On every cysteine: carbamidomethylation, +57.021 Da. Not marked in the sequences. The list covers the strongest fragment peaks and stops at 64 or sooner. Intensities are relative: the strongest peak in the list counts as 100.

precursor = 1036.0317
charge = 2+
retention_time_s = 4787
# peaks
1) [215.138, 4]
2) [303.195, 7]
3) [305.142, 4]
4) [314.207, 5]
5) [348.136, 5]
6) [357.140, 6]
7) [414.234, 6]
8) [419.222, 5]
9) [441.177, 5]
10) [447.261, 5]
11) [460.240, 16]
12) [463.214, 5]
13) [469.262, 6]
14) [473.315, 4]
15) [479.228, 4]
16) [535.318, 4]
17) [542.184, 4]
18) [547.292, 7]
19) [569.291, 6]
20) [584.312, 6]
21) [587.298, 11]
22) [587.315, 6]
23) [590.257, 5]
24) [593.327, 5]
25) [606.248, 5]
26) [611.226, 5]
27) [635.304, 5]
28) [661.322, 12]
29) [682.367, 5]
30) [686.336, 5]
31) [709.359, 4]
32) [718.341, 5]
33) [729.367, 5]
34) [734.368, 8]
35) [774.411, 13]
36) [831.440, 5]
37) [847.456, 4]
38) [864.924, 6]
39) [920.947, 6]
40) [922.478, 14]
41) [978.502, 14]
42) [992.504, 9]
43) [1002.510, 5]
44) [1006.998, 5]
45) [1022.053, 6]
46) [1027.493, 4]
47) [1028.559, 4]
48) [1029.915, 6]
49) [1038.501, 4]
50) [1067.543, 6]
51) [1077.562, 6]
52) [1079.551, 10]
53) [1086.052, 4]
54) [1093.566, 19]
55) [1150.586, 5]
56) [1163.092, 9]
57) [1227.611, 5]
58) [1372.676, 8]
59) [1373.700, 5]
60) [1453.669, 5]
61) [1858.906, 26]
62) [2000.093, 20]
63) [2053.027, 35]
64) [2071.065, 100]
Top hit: VLTGESLFMTAFLNQGNTK (prob. 99%)
Mods: none | Elemental formula: C92H147N23O29S | Calculated monoisotopic mass: 2070.0456 Da | Precursor error: +1.6 ppm | Matched intensity: 47% | Cleavages seen: 12 of 18 | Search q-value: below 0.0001 | Source protein: TIGR00266 family protein (SAMN05444388_109124, A0A1M5S5J6) | Taxon: Flavobacterium johnsoniae | Order not fixed by the main ion series: V1-L2, G4-S6, G16-K19
Fragment annotation: 314.21 [b3+], 419.22 [y4+], 547.29 [y5+], 569.29 [b6-H2O+], 587.30 [b6+], 661.32 [y6+], 682.37 [b7-H2O+], 686.34 [y12++], 734.37 [y13-NH3++], 774.41 [y7+], 847.46 [b8+], 920.95 [y17-H2O++], 978.50 [b9+], 992.50 [y9+], 1079.55 [b10+], 1093.57 [y10+], 1150.59 [b11+], 1858.91 [y17+], 2071.07 [precursor+]

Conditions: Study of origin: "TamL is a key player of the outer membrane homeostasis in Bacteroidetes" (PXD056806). Sample source (organism): Flavobacterium johnsoniae. Digestion: trypsin. Instrument for these spectra: timsTOF Pro.